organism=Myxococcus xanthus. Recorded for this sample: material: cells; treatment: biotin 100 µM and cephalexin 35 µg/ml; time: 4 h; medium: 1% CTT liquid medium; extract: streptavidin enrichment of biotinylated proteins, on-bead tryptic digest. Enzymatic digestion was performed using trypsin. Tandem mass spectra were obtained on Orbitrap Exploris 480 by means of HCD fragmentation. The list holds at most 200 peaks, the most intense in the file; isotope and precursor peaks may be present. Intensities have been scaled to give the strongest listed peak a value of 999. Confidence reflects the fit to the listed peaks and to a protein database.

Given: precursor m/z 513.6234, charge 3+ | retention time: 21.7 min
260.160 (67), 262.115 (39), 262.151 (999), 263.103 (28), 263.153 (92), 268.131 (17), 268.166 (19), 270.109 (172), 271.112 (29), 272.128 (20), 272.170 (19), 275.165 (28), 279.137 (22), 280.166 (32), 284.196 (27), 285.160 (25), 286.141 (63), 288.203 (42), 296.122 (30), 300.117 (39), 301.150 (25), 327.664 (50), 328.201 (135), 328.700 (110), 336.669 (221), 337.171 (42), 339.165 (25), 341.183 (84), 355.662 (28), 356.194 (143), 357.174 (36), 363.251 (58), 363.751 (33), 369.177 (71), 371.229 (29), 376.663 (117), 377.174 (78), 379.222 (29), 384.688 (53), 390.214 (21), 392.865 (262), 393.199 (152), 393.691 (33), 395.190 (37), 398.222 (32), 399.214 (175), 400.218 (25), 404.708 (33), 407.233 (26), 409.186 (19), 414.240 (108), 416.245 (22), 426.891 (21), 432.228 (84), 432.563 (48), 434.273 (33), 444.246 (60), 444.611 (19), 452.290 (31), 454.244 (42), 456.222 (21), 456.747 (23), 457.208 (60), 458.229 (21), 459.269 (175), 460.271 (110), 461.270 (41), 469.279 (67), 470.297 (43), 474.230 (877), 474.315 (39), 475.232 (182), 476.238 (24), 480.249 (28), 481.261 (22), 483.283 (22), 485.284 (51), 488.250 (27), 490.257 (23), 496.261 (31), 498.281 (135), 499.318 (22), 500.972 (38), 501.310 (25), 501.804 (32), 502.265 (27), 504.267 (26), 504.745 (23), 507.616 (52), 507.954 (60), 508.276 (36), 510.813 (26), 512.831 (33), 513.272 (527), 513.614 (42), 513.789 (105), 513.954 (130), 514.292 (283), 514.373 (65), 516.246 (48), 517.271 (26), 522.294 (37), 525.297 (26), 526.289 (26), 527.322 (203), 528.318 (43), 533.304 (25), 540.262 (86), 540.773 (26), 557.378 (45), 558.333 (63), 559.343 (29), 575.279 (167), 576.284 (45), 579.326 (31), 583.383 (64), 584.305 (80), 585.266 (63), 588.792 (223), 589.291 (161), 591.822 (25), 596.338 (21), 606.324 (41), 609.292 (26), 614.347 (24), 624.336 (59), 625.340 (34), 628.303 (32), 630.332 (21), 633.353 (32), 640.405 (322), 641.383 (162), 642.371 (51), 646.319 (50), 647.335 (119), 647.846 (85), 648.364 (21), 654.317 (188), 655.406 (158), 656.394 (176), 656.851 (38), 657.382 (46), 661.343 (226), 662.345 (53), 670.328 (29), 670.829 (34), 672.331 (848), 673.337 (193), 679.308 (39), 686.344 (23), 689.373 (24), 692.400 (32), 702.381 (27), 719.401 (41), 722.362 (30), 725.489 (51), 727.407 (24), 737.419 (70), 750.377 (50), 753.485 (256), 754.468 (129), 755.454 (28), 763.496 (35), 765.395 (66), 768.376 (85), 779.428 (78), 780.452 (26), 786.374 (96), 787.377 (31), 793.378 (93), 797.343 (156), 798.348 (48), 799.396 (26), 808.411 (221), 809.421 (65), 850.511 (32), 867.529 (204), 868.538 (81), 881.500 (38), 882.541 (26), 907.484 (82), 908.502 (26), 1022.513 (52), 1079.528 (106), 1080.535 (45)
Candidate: LLKDLGINPTPDSR (confident)
Modifications: none; Formula: C67H115N19O22; Intensity explained: 38%; Bonds covered: 10 of 13; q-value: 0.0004; Protein match: Stp1/IreP family PP2C-type Ser/Thr phosphatase (HNV28_02915, A0A4Y6CC28); Position in protein: 69-82; Protein's organism: Myxococcus xanthus; Specificity: one end was not made by the enzyme; Stretches of unproven order: K3-D4, S13-R14
Fragment annotation:
262.151 y2
377.174 y3
474.230 y4
575.279 y5
672.331 y6
336.669 y6^2+
786.374 y7
393.691 y7^2+
656.851 y12^2+
470.297 b4
583.383 b5
640.405 b6
753.485 b7
867.529 b8
434.273 b8^2+
456.222 y4-18
457.208 y4-17
279.137 y5-18^2+
654.317 y6-18
327.664 y6-18^2+
384.688 y7-18^2+
647.846 y12-18^2+
452.290 b4-18
850.511 b8-17
725.489 a7
507.616 precursor-18^3+
284.196 internal LGI
286.141 internal DLG
300.117 internal PDS
263.153 y2 M+1
337.171 y6^2+ M+1
475.232 y4 M+1
476.238 y4 M+2
507.954 precursor-18^3+ M+1
576.284 y5 M+1
673.337 y6 M+1
787.377 y7 M+1
868.538 b8 M+1